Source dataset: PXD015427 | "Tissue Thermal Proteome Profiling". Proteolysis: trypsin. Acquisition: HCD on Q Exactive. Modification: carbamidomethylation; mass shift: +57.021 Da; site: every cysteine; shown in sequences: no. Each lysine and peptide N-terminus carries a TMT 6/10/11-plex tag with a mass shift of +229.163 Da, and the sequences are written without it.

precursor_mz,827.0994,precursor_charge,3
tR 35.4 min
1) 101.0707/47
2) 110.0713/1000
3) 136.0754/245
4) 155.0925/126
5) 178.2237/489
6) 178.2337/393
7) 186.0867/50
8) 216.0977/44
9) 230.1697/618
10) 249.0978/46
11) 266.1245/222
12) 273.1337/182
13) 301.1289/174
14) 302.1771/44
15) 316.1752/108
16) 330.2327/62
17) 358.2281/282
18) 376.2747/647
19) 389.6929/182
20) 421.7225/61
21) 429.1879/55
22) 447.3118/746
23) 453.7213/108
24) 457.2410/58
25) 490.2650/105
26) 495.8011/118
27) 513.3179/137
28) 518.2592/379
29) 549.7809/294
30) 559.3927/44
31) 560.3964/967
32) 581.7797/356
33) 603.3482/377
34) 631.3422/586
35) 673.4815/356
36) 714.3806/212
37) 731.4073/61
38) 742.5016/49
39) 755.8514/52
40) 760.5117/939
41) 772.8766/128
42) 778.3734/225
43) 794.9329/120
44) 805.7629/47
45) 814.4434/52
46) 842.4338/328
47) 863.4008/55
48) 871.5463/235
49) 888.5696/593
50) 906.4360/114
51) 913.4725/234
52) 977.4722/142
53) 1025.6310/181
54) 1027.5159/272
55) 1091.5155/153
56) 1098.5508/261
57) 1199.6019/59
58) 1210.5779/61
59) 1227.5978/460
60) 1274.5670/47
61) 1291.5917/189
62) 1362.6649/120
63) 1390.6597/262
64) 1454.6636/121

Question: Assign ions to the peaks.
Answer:
376.2747,y1 +K
447.3118,y2 +A
560.3964,y3 +L
673.4815,y4 +I
760.5117,y5 +S
888.5696,y6 +Q
1025.6310,y7 +H
513.3179,y7++
358.2281,b1 +Q
518.2592,b2 +C
631.3422,b3 +I
778.3734,b4 +M(ox)
906.4360,b5 +Q
977.4722,b6 +A
1091.5155,b7 +N
1291.5917,b9 +AE
1454.6636,b10 +Y
742.5016,y5-H2O
871.5463,y6-NH3
714.3806,b4-CH4SO
842.4338,b5-CH4SO
913.4725,b6-CH4SO
1027.5159,b7-CH4SO
1098.5508,b8-CH4SO
1227.5978,b9-CH4SO
1274.5670,b9-NH3
1390.6597,b10-CH4SO
330.2327,a1
490.2650,a2
603.3482,a3
805.7629,precursor-CH4SO+++
186.0867,int(AN)
216.0977,int(QS)
266.1245,int(HQ)
273.1337,int(YH-CO)
301.1289,int(YH)
429.1879,int(YHQ)
101.0707,Imm-Q
110.0713,Imm-H
136.0754,Imm-Y
230.1697,intact tag

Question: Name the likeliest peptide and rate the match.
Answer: QCIM(ox)QANAEYHQSILAK (prob. 99%)

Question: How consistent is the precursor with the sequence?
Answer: The calculated m/z comes out at 827.0994, for an error of -0.1 ppm.

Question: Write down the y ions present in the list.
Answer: y1, y2, y3, y4, y5, y6 and y7.

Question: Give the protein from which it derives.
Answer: Programmed cell death 6-interacting protein (Pdcd6ip, Q9QZA2), residues 254 to 270.